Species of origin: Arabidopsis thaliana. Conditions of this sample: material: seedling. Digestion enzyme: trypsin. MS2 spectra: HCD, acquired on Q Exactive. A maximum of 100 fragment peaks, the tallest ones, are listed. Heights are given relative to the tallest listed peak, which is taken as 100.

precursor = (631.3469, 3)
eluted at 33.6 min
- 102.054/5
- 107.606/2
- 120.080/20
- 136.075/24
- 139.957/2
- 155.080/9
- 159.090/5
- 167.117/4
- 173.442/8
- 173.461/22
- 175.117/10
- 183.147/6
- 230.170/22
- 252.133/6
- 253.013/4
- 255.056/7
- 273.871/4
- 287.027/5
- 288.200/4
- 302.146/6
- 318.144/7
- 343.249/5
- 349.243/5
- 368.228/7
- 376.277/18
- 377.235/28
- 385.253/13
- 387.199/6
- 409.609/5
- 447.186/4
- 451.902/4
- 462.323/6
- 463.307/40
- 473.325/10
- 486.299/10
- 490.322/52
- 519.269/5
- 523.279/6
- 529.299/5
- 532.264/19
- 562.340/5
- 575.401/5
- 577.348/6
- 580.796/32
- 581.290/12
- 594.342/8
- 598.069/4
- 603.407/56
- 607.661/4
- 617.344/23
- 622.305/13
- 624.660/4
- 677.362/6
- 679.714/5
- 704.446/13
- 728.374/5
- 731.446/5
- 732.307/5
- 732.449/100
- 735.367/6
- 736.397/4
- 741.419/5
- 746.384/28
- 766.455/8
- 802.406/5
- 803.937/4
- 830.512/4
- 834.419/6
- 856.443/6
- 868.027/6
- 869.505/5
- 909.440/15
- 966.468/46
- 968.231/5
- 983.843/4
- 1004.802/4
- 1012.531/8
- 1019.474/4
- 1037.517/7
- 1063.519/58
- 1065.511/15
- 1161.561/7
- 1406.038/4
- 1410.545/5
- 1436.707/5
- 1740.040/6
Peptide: [+229.1629]-FILEPPGYEMTPIR (prob. 99%)
Mods: a TMT 6/10/11-plex tag on the N-terminus; Chemical formula: C86[13C]4H139N18[15N]O23S; Calculated monoisotopic mass: 1891.0116 Da; Mass error: +3.8 ppm; Matched intensity: 61%; Backbone bonds with an ion: 13 of 13; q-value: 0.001; Measured neutral mass: 1891.019 Da; Order not fixed by the main ion series: none
Identified fragments: 175.12 is y1+ | 288.20 is y2+ | 385.25 is y3+ | 486.30 is y4+ | 617.34 is y5+ | 746.38 is y6+ | 909.44 is y7+ | 966.47 is y8+ | 1063.52 is y9+ | 532.26 is y9++ | 580.80 is y10++ | 377.24 is b1+ | 490.32 is b2+ | 603.41 is b3+ | 732.45 is b4+ | 368.23 is y3-NH3+ | 728.37 is y6-H2O+ | 349.24 is a1+ | 462.32 is a2+ | 575.40 is a3+ | 155.08 is internal PG | 252.13 is internal PPG | 318.14 is internal PGY | 447.19 is internal PGYE | 102.05 is immonium E | 120.08 is immonium F | 136.08 is immonium Y | 230.17 is intact tag